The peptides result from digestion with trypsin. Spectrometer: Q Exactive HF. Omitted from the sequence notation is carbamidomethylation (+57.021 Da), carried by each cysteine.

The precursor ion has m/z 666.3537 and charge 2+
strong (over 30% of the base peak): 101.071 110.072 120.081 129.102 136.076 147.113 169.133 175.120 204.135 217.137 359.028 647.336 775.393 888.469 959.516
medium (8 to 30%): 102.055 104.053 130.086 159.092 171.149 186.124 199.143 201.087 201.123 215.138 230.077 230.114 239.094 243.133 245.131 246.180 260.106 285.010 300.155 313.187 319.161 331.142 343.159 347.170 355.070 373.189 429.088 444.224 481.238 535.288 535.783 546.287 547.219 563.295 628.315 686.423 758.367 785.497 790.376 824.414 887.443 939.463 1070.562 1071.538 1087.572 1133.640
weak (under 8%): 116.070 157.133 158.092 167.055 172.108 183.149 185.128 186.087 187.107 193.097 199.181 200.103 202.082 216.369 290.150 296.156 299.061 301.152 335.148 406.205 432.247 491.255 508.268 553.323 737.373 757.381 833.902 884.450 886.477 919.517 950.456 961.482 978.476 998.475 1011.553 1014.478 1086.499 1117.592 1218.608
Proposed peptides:
  IMQALQTNLDGK (0.99)
Matched intensity: 46%
Bonds covered: 11 of 11
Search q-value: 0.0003
Observed mass: 1330.693 Da
Residues whose order the peaks leave open: none
Ions assigned: 147.113 [y1 +K], 204.135 [y2 +G], 319.161 [y3 +D], 432.247 [y4 +L], 546.287 [y5 +N], 647.336 [y6 +T], 775.393 [y7 +Q], 888.469 [y8 +L], 959.516 [y9 +A], 1087.572 [y10 +Q], 1218.608 [y11 +M], 245.131 [b2 +IM], 373.189 [b3 +Q], 444.224 [b4 +A], 129.102 [y1-H2O], 130.086 [y1-NH3], 186.124 [y2-H2O], 187.107 [y2-NH3], 301.152 [y3-H2O], 757.381 [y7-H2O], 758.367 [y7-NH3], 1070.562 [y10-NH3], 535.288 [y10-H2O++], 535.783 [y10-NH3++], 217.137 [a2], 313.187 [int QAL], 331.142 [int MQA], 343.159 [int NLD], 101.071 [Imm-Q], 104.053 [Imm-M]